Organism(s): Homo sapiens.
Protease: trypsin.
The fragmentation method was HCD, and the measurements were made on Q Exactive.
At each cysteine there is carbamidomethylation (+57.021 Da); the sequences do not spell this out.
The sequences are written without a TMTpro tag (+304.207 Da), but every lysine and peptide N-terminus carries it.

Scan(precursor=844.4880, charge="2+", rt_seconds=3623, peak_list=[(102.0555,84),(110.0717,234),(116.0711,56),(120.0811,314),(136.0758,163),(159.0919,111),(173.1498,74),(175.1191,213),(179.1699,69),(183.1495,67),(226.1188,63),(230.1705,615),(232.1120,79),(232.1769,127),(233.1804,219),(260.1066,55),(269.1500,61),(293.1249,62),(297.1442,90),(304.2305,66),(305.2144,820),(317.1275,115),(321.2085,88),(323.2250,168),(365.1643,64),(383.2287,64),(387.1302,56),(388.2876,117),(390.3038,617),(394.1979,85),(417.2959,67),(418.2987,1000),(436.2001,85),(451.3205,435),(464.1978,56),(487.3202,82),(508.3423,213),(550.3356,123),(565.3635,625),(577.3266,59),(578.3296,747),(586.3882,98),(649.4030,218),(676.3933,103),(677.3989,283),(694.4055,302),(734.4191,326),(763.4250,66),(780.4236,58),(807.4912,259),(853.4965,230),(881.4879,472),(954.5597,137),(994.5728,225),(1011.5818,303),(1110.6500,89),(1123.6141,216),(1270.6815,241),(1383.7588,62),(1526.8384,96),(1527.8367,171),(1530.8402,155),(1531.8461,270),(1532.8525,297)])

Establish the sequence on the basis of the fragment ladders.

The precursor appears at m/z 844.4880 with charge 2+; its neutral mass is 1686.961 Da.

Reading the y ions from the C-terminus, with water plus a proton (19.018) as the start:
y1 451.3205: +432.3027 = K(+304.21)
y2 508.3423: +57.0218 = G
y3 565.3635: +57.0212 = G
y4 694.4055: +129.0420 = E
y5 807.4912: +113.0857 = L/I
y6 954.5597: +147.0685 = F
y7 1011.5818: +57.0221 = G
y8 1110.6500: +99.0682 = V
y9 1270.6815: +160.0315 = C(+57.02)
MH+ - last y ion: 417.29 = L/I with the terminal +304.21

b series from the N-terminal end, starting value H+ (1.007):
b1 418.2987: +417.2914 = L/I with the terminal +304.21
b2 578.3296: +160.0309 = C(+57.02)
b3 677.3989: +99.0693 = V
b4 734.4191: +57.0202 = G
b5 881.4879: +147.0688 = F
b6 994.5728: +113.0849 = L/I
b7 1123.6141: +129.0413 = E
How far from the last b ion to MH+ minus water? 546.34 = perhaps K(+304.21) + N (order unknown)

It matches ICVGFLEGGK, which is 1686.962 Da by calculation. The ladders do not distinguish L from I.

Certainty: 99%
Peaks accounted for:
  102.0555 immonium E
  120.0811 immonium F
  232.1120 internal CV-CO
  260.1066 internal CV
  305.2144 tag ion
  317.1275 internal CVG
  390.3038 a1
  418.2987 b1
  451.3205 y1
  464.1978 internal CVGF
  508.3423 y2
  550.3356 a2
  565.3635 y3
  578.3296 b2
  649.4030 a3
  676.3933 y4-H2O
  677.3989 b3
  694.4055 y4
  734.4191 b4
  807.4912 y5
  853.4965 a5
  881.4879 b5
  954.5597 y6
  994.5728 b6
  1011.5818 y7
  1110.6500 y8
  1123.6141 b7
  1270.6815 y9